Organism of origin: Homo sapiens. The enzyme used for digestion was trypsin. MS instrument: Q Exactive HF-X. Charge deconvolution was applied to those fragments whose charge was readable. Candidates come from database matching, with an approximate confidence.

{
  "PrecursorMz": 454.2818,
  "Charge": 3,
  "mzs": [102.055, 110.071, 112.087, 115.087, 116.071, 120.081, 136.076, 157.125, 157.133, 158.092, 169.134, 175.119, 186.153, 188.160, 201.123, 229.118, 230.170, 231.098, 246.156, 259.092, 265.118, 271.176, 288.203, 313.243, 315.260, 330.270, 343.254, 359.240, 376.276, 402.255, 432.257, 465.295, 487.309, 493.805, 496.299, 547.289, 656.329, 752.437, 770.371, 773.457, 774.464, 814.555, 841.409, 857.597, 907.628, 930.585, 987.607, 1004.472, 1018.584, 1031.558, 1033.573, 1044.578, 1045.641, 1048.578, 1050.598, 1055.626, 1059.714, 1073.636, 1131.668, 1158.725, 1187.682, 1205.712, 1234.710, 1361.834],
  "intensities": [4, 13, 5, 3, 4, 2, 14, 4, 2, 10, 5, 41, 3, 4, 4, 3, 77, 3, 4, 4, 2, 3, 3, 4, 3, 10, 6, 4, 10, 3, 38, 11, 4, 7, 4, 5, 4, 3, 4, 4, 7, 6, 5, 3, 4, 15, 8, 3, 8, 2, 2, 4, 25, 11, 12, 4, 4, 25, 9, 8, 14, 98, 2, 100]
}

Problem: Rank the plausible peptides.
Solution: [+229.1629]-LNK[+229.1629]DGSLR (99%)

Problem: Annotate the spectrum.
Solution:
112.087	immonium R-NH3
158.092	y1-NH3
175.119	y1
230.170	whole tag
271.176	y2-NH3
288.203	y2
315.260	a1
343.254	b1
432.257	y4
465.295	b4^2
493.805	b5^2
547.289	y5
814.555	b3
1018.584	y7
1045.641	a6
1055.626	b6-H2O
1073.636	b6

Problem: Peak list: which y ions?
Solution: y1, y2, y4, y5 and y7.

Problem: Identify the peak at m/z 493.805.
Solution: Peak at m/z 493.805, assigned b5^2: the first 5 residues (LNKDG), charge 2+.